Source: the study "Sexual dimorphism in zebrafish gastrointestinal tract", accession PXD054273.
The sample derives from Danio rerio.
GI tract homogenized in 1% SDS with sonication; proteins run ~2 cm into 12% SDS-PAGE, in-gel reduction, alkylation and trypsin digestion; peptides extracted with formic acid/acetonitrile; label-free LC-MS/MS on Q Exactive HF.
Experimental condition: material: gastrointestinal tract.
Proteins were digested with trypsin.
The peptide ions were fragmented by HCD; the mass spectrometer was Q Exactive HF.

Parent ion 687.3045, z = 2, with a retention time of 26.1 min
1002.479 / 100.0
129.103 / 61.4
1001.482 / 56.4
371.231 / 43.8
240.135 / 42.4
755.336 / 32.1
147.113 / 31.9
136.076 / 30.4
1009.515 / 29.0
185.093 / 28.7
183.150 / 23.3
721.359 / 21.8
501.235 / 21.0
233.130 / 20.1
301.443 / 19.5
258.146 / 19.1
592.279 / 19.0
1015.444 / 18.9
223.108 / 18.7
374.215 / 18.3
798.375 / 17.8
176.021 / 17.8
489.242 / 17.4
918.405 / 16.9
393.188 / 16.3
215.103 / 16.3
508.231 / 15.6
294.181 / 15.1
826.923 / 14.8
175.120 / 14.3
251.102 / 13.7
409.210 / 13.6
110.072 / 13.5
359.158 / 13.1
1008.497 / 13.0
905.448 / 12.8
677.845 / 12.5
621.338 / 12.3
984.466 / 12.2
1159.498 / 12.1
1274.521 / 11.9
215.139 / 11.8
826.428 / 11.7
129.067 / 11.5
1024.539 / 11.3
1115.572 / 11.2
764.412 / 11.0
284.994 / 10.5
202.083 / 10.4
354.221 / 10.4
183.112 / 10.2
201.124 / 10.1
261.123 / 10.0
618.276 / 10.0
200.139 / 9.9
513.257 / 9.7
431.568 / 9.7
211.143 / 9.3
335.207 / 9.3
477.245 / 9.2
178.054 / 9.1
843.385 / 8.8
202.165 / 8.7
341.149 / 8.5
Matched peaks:
129.103 y(1)-H2O
136.076 imm(Y)
147.113 y(1)
215.103 b(2)
341.149 b(4)-H2O
359.158 b(4)
477.245 y(4)
508.231 y(8) 2+
592.279 y(5)
755.336 y(6)
918.405 y(7)
1015.444 y(8)
1159.498 y(10)
1274.521 y(11)
Matches:
#1 VDSGPYYDAC[Carbamidomethyl]VK (confidence 99%)
Modifications: carbamidomethylation on C10 | Calculated mass: 1372.5969 Da | Precursor error: -1.8 ppm | Matched intensity: 25% | Bonds covered: 8 of 11 | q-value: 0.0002 | From protein: Uncharacterized protein muc5.2 (muc5.2, A0AB32TF33) | Protein's organism: Danio rerio | Precursor neutral mass: 1372.594 Da | Order taken from the database: S3-G4, A9-V11